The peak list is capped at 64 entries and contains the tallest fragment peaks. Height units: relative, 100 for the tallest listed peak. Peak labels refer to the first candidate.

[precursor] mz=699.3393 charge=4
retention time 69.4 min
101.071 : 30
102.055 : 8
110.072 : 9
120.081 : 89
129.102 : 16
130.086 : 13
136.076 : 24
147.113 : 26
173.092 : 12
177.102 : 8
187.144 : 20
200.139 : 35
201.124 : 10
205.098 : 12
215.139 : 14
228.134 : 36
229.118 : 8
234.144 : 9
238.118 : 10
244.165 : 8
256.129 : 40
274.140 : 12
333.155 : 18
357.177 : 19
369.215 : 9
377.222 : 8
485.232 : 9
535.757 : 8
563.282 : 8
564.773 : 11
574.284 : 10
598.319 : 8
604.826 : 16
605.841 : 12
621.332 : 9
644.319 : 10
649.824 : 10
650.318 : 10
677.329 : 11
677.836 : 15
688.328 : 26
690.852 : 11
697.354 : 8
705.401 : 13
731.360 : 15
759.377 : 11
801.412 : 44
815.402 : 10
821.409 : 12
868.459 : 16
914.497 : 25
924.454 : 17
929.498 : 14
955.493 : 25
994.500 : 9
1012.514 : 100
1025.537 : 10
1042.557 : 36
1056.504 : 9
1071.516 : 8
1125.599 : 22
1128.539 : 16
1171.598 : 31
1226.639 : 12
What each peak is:
147.113,y(1)
234.144,y(2)
924.454,y(8)
1071.516,y(9)
1128.539,y(10)
564.773,y(10)^2+
649.824,y(12)^2+
731.360,y(13)^2+
697.354,y(19)^3+
759.377,y(21)^3+
821.409,y(22)^3+
205.098,b(2)
333.155,b(3)
129.102,y(1)-H2O
130.086,y(1)-NH3
177.102,a(2)
228.134,int. GLG
101.071,Q immonium
102.055,E immonium
110.072,H immonium
120.081,F immonium
136.076,Y immonium
Interpretation: FGQWADSRANTVYGLGFSSEHHLSK (fairly high, 90%)
Theoretical neutral mass: 2793.3259 Da
Bond coverage: 11 of 24
Residues whose order the peaks leave open: F1-G2, A5-D6, S7-V12, G14-L15, S18-L23

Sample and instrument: Sampled organism(s): Mus musculus. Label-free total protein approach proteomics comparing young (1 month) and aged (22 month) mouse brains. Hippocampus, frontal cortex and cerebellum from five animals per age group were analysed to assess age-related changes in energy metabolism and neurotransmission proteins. Sample details: strain: C57BL/10J; extract: SDS lysate, MED FASP LysC and trypsin digest. Proteins were cut into peptides with trypsin. Instrument = Q Exactive HF; fragmentation = HCD.